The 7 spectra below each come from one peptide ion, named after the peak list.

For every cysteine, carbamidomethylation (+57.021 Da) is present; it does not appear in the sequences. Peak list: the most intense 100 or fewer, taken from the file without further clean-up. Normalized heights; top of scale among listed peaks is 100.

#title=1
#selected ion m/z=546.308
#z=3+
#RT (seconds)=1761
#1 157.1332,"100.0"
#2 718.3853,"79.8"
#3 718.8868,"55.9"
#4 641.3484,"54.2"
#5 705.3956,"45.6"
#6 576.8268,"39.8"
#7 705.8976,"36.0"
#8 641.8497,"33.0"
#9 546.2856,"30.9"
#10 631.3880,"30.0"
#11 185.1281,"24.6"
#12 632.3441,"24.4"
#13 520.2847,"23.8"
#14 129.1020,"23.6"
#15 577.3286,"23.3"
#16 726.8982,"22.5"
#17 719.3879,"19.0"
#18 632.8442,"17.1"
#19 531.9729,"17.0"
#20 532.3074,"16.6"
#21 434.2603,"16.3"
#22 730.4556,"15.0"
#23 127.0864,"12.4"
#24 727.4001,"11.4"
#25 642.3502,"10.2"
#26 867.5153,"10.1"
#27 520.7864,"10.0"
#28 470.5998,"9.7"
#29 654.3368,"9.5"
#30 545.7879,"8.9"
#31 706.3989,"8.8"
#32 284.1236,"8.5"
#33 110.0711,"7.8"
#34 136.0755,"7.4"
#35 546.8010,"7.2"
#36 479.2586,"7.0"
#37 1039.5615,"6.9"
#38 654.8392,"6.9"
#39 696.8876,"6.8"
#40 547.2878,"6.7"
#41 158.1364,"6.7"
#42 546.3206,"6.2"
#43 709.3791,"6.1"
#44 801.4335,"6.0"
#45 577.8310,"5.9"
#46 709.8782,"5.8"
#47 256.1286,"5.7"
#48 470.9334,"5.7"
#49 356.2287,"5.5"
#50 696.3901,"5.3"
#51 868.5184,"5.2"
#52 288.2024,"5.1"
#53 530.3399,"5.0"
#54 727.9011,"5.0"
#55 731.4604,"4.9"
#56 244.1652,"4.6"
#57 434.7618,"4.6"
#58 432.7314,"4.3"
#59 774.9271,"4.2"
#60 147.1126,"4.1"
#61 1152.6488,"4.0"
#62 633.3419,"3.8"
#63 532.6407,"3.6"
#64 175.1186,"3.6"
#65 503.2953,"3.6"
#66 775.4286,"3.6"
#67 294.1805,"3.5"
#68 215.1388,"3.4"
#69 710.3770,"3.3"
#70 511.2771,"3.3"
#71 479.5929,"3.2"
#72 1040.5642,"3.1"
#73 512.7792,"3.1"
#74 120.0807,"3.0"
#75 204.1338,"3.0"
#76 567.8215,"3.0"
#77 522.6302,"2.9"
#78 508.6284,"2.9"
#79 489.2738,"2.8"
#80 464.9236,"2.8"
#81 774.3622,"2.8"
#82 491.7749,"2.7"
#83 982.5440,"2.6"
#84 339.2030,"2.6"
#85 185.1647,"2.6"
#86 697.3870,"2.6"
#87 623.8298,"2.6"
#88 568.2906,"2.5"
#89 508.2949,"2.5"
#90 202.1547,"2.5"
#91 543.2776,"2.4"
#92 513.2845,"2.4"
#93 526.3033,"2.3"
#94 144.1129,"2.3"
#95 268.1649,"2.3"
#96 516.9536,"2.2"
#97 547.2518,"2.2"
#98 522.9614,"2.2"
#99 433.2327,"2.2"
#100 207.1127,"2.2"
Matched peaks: y(1) +K (147.1126), y(4) +NLR (530.3399), y(5) +T (631.3880), y(6) +V (730.4556), y(7) +H (867.5153), y(7)^2 (434.2603), y(8) +D (982.5440), y(8)^2 (491.7749), y(9) +G (1039.5615), y(9)^2 (520.2847), y(10) +L (1152.6488), y(10)^2 (576.8268), y(11)^2 +E (641.3484), y(12)^2 +K (705.3956), y(12)^3 (470.5998), y(13)^3 +I (508.2949), b(3) +(carb)-AIK (356.2287), y(1)-18 (129.1020), y(9)-18^2 (511.2771), y(10)-18^2 (567.8215), y(11)-18^2 (632.3441), y(12)-18^2 (696.3901), y(12)-17^2 (696.8876), b(3)-17 (339.2030), imm. H (110.0711), y(7)^2 isotope (434.7618), y(12)^3 isotope (470.9334), y(13)^3 isotope (508.6284), y(9)^2 isotope (520.7864), y(10)^2 isotope (577.3286), y(10)^2 2nd isotope (577.8310), y(11)-18^2 isotope (632.8442), y(11)-18^2 2nd isotope (633.3419), y(11)^2 isotope (641.8497), y(11)^2 2nd isotope (642.3502), y(12)-17^2 isotope (697.3870), y(12)^2 isotope (705.8976), y(12)^2 2nd isotope (706.3989), y(6) isotope (731.4604), y(7) isotope (868.5184), y(9) isotope (1040.5642)
Peptide call: (carb)-AIKELGDHVTNLRK
ID confidence: firm, 98%
Calculated monoisotopic mass: 1635.9057 Da; Stretches of unproven order: N11-R13

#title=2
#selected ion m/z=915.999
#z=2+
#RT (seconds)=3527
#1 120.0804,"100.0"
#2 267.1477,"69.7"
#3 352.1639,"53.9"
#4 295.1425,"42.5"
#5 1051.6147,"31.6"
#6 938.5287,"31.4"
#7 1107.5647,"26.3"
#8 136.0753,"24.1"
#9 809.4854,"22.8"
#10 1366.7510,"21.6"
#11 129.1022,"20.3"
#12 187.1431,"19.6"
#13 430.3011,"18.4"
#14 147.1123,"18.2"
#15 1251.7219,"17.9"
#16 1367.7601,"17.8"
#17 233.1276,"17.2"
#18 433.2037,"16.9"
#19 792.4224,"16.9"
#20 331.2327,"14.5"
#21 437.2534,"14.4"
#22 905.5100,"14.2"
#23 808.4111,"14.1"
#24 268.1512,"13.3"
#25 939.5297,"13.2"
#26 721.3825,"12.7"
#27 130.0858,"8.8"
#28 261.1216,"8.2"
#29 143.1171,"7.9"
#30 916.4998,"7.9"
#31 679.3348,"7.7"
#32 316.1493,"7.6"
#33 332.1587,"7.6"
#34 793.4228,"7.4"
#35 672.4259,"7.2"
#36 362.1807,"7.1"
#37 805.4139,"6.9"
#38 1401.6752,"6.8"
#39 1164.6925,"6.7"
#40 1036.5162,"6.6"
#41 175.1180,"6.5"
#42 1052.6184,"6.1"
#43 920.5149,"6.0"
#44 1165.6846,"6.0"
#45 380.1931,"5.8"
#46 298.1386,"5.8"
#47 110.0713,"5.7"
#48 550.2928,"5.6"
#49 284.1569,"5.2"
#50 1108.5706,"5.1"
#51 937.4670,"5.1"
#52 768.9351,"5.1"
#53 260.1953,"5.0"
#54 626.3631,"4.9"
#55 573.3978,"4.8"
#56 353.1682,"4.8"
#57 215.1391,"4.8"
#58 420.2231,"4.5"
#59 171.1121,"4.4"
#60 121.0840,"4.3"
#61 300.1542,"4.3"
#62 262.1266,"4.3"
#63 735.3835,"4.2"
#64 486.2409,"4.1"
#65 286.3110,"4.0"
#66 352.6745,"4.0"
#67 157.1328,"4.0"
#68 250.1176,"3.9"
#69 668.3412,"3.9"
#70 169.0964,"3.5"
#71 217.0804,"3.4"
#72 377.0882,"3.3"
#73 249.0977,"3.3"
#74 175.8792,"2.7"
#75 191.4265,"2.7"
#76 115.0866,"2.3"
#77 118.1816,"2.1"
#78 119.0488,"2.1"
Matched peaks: y(1) +K (147.1123), y(2) +I (260.1953), y(3) +A (331.2327), y(4) +V (430.3011), y(6) +LE (672.4259), y(7) +H (809.4854), y(8) +E (938.5287), y(9) +I (1051.6147), y(10) +L (1164.6925), y(11) +S (1251.7219), y(11)^2 (626.3631), y(12) +D (1366.7510), y(14)^2 +GI (768.9351), b(2) +FF (295.1425), b(3) +G (352.1639), y(1)-18 (129.1022), y(1)-17 (130.0858), y(8)-18 (920.5149), a(2) (267.1477), int(GI-28) (143.1171), int(GI) (171.1121), int(IDS-18) (298.1386), int(EVA) (300.1542), int(IDS) (316.1493), int(IEH-18) (362.1807), int(IEH) (380.1931), int(FGID) (433.2037), imm. H (110.0713), imm. F (120.0804), imm. F isotope (121.0840), a(2) isotope (268.1512), b(3) isotope (353.1682), y(8) isotope (939.5297), y(9) isotope (1052.6184), y(12) isotope (1367.7601)
Peptide call: FFGIDSLIEHLEVAIK
ID confidence: firm, 99%
Calculated monoisotopic mass: 1829.9927 Da; Stretches of unproven order: L11-E12

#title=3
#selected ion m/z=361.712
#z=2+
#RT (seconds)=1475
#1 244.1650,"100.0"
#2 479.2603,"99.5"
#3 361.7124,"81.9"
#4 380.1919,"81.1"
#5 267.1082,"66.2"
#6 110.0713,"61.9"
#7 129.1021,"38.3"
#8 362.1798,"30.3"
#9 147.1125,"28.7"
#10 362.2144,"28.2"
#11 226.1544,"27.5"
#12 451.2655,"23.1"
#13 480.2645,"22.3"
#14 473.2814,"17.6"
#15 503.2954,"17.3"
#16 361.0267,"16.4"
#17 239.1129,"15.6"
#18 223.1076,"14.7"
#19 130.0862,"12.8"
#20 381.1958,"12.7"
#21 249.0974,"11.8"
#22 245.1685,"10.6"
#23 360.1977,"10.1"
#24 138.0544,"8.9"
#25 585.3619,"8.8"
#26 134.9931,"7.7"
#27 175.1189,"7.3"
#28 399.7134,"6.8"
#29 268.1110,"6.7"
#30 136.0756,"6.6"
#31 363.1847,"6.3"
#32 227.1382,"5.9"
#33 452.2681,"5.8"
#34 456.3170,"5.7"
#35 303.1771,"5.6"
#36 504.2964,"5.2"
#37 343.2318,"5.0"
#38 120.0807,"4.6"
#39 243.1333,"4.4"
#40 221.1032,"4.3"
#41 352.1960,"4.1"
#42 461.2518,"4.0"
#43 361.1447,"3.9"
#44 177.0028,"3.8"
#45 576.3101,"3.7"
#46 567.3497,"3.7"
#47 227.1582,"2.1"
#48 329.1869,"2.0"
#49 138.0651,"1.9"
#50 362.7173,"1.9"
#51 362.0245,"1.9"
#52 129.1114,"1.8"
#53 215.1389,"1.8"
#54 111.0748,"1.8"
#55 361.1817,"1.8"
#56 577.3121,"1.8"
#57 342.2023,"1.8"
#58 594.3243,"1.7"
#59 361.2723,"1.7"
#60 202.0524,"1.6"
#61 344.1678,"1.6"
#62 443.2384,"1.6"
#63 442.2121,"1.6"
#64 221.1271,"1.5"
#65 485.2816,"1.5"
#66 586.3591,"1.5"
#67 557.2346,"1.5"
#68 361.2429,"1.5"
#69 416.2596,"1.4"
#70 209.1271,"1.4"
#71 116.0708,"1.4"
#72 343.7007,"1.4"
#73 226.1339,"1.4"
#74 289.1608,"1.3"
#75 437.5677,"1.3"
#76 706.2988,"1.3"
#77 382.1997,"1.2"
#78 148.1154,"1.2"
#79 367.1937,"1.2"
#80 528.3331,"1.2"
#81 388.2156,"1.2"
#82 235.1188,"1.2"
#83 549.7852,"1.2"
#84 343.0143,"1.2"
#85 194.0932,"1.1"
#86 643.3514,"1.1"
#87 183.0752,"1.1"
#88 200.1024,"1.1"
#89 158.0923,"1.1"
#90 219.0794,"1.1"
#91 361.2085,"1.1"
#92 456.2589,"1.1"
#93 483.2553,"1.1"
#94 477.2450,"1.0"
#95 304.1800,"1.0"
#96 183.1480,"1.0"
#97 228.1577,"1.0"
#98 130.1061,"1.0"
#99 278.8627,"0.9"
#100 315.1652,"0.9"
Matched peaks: y(1) +K (147.1125), y(2) +P (244.1650), y(3) +V (343.2318), y(4) +I (456.3170), y(5) +E (585.3619), b(2) +HE (267.1082), b(3) +I (380.1919), b(4) +V (479.2603), b(5) +P (576.3101), y(1)-18 (129.1021), y(1)-17 (130.0862), y(2)-18 (226.1544), y(2)-17 (227.1382), y(5)-18 (567.3497), b(2)-18 (249.0974), b(4)-18 (461.2518), a(2) (239.1129), a(3) (352.1960), a(4) (451.2655), precursor^2 (361.7124), int(EI-28) (215.1389), int(EI) (243.1333), int(EIV) (342.2023), imm. H (110.0713), imm. H isotope (111.0748), y(1)-18 isotope (130.1061), y(1) isotope (148.1154), y(2)-18 isotope (227.1582), y(2) isotope (245.1685), b(2) isotope (268.1110), precursor^2 isotope (362.2144), precursor^2 2nd isotope (362.7173), b(3) isotope (381.1958), b(3) 2nd isotope (382.1997), a(4) isotope (452.2681), b(4) isotope (480.2645), b(5) isotope (577.3121)
Peptide call: HEIVPK
ID confidence: firm, 98%
Calculated monoisotopic mass: 721.4123 Da; Stretches of unproven order: none

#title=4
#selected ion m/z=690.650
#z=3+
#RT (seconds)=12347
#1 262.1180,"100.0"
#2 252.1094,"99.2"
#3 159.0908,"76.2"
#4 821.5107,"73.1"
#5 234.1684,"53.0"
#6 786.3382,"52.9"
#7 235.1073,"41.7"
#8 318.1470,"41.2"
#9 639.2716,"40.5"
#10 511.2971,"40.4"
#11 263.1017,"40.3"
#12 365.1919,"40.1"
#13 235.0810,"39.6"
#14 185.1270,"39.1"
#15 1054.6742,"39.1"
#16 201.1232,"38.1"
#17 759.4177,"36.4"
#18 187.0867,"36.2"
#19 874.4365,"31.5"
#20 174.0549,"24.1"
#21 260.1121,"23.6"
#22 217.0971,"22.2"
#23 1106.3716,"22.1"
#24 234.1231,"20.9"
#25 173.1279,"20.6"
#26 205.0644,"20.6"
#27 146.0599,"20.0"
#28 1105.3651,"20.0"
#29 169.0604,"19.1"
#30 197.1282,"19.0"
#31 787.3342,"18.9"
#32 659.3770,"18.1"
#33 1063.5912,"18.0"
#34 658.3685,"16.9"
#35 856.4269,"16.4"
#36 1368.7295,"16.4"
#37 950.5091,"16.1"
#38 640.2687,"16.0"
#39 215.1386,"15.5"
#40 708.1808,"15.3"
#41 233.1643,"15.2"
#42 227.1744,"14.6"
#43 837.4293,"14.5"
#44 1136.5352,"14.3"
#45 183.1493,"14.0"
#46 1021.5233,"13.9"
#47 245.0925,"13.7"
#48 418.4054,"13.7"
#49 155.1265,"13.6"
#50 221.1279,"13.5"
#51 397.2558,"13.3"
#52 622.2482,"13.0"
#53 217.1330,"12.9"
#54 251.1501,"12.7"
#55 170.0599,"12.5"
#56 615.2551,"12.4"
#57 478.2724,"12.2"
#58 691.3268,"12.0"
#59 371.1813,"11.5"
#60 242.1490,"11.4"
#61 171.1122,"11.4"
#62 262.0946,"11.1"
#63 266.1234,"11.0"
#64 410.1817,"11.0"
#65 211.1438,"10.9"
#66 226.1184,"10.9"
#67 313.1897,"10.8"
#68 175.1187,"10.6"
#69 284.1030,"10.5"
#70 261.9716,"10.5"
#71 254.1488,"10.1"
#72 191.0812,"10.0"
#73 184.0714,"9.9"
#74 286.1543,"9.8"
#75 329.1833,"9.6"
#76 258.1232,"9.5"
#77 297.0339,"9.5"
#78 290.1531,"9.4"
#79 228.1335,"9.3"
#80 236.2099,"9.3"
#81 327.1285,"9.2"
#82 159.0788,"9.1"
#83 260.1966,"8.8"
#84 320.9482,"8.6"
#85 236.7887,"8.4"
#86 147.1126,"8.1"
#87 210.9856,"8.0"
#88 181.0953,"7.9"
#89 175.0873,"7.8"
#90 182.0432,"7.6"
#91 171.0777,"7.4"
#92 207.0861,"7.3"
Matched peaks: y(1) +K (147.1126), y(2) +I (260.1966), y(3) +H (397.2558), y(5) +GG (511.2971), y(6) +F (658.3685), y(7) +T (759.4177), y(8) +D (874.4365), y(9) +F (1021.5233), y(10) +D (1136.5352), b(2) +NH (252.1094), b(3) +I (365.1919), b(5) +CN (639.2716), b(6) +F (786.3382), y(8)-18 (856.4269), b(2)-17 (235.0810), b(5)-17 (622.2482), int(FGG) (262.1180), y(6) isotope (659.3770)
Peptide call: NHICNFFDFDTFGGHIK selected as M+1
ID confidence: good, 90%
Calculated monoisotopic mass: 2067.9261 Da; Stretches of unproven order: N1-H2, C4-N5

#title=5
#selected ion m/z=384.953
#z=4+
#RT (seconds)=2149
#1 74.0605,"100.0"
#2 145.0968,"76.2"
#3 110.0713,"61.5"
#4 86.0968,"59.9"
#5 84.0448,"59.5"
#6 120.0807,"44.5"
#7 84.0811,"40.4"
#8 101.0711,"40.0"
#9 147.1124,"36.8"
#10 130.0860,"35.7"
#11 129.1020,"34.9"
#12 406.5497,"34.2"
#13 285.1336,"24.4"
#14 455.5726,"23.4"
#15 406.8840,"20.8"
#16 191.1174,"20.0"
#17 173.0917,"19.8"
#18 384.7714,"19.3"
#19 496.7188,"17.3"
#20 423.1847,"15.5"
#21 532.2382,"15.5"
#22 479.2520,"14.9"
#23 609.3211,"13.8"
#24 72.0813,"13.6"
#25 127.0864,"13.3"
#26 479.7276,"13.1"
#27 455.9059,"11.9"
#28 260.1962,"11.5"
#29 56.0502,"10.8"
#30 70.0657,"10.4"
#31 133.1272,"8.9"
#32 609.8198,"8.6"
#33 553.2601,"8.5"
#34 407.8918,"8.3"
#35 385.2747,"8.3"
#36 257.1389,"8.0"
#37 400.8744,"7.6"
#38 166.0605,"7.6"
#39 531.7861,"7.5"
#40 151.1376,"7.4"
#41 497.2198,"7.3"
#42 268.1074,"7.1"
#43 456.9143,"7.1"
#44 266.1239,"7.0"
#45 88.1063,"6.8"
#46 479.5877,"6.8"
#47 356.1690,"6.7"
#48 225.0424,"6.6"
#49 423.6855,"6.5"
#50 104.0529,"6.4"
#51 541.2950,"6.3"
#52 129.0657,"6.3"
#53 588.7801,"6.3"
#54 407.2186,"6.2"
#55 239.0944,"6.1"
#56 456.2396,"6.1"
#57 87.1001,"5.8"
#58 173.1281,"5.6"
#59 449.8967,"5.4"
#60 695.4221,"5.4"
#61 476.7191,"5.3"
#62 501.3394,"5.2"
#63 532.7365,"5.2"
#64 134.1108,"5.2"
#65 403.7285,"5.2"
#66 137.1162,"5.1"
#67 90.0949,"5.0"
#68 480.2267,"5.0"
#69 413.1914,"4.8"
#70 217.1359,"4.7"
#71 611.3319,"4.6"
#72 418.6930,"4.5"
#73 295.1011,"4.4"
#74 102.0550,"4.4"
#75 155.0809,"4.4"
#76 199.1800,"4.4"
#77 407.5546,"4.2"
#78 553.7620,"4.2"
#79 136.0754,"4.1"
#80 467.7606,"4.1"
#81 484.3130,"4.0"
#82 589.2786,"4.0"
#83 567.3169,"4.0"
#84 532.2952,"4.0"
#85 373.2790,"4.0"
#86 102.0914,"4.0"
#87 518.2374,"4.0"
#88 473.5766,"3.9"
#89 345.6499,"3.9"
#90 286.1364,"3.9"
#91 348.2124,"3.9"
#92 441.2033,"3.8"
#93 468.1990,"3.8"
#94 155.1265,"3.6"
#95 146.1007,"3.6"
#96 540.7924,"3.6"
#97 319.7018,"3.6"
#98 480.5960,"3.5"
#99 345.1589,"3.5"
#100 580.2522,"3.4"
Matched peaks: y(1) +K (147.1124), y(1)^2 (74.0605), y(2) +L (260.1962), y(3) +L (373.2790), y(4) +Q (501.3394), y(5)^2 +H (319.7018), y(6) +G (695.4221), y(6)^2 (348.2124), y(9)^2 +QEQ (540.7924), y(10)^2 +H (609.3211), y(10)^3 (406.5497), y(11)^3 +F (455.5726), y(12)^3 +A (479.2520), b(2) +TA (173.0917), y(1)-18 (129.1020), y(1)-17 (130.0860), y(4)-17 (484.3130), y(7)-17^2 (403.7285), y(8)-18^2 (467.7606), y(9)-18^2 (531.7861), b(2)-18 (155.0809), a(2) (145.0968), int(FH-28) (257.1389), int(HQ) (266.1239), int(FH) (285.1336), int(AFH) (356.1690), int(FHQ) (413.1914), imm. E-18 (84.0448), imm. K-17 (84.0811), imm. L/I (86.0968), imm. Q (101.0711), imm. E (102.0550), imm. H (110.0713), imm. F (120.0807), imm. L/I isotope (87.1001), a(2) isotope (146.1007), int(FH) isotope (286.1364), y(10)^3 isotope (406.8840), y(10)^3 2nd isotope (407.2186), y(10)^3 3rd isotope (407.5546), y(11)^3 isotope (455.9059), y(11)^3 2nd isotope (456.2396), y(12)^3 isotope (479.5877), y(10)^2 isotope (609.8198)
Peptide call: TAFHQEQGHQLLK
ID confidence: firm, 99%
Calculated monoisotopic mass: 1535.7845 Da; Stretches of unproven order: Q5-Q7

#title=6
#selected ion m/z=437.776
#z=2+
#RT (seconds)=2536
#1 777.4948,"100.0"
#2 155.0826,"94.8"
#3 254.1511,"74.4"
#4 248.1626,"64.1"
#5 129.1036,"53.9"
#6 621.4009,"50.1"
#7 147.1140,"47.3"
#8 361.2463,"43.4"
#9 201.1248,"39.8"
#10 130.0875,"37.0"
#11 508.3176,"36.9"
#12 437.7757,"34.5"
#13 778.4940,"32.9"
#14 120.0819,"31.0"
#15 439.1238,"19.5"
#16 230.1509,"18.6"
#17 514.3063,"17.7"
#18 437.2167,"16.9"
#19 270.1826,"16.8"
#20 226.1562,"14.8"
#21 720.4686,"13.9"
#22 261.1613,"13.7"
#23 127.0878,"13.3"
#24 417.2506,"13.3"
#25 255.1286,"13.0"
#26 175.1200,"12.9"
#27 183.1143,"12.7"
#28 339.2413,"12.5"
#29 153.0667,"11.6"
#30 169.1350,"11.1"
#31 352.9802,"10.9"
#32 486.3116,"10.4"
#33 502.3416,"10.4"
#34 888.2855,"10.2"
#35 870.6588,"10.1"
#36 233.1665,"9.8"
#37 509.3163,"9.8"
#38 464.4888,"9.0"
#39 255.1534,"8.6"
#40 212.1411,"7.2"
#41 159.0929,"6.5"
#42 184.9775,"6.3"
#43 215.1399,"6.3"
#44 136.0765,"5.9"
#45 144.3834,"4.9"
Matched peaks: y(1) +K (147.1140), y(2) +T (248.1626), y(3) +L (361.2463), y(4) +F (508.3176), y(5) +I (621.4009), y(6) +V (720.4686), y(7) +G (777.4948), b(2) +PG (155.0826), b(3) +V (254.1511), b(5) +IF (514.3063), y(1)-18 (129.1036), y(1)-17 (130.0875), y(2)-18 (230.1509), a(2) (127.0878), a(3) (226.1562), a(5) (486.3116), precursor^2 (437.7757), int(LT) (215.1399), int(IF-28) (233.1665), int(IF) (261.1613), int(GVI) (270.1826), int(GVIF) (417.2506), imm. F (120.0819), b(3) isotope (255.1534), y(4) isotope (509.3163), y(7) isotope (778.4940)
Peptide call: PGVIFLTK
ID confidence: firm, 99%
Calculated monoisotopic mass: 873.5324 Da; Stretches of unproven order: none

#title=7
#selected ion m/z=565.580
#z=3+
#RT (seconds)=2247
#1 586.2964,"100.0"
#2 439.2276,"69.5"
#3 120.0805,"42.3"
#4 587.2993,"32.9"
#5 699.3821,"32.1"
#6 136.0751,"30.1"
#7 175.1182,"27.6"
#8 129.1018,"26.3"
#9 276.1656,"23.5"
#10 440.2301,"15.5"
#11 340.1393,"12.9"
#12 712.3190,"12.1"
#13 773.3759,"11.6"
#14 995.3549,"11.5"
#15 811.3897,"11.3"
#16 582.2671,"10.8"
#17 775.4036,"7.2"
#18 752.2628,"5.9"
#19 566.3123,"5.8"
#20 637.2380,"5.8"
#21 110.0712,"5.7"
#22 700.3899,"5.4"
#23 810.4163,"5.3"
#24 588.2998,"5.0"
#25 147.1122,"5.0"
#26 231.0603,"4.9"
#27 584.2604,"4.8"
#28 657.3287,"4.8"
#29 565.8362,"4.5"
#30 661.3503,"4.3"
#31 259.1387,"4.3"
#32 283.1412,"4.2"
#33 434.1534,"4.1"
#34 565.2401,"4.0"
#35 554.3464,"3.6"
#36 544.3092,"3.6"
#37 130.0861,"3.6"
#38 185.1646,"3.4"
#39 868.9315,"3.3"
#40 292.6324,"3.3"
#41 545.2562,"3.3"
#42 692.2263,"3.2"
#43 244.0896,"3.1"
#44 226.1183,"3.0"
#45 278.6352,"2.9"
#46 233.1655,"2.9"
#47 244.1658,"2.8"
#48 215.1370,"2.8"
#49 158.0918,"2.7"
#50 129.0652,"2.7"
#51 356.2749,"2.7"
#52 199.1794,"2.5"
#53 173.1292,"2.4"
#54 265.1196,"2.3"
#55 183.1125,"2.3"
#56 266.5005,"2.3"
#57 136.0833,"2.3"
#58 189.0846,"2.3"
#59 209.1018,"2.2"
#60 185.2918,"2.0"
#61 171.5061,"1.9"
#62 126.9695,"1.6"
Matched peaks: y(1) +R (175.1182), y(2) +T (276.1656), y(3) +Y (439.2276), y(4) +F (586.2964), y(5) +L (699.3821), b(5) (637.2380), b(7)^2 +DD (434.1534), b(8) +Q (995.3549), y(1)-17 (158.0918), y(2)-17 (259.1387), y(6)-17 (810.4163), int(DD) (231.0603), int(DQ) (244.0896), int(YT) (265.1196), imm. F (120.0805), imm. Y (136.0751), y(3) isotope (440.2301), y(4) isotope (587.2993), y(4) 2nd isotope (588.2998), y(5) isotope (700.3899)
Peptide call: YKDDDDDQLFYTR selected as M+1
ID confidence: good, 90%
Calculated monoisotopic mass: 1692.7267 Da; Stretches of unproven order: Y1-D5

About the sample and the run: The sample is from Homo sapiens. Digestion enzyme: trypsin. Ion dissociation was performed by HCD.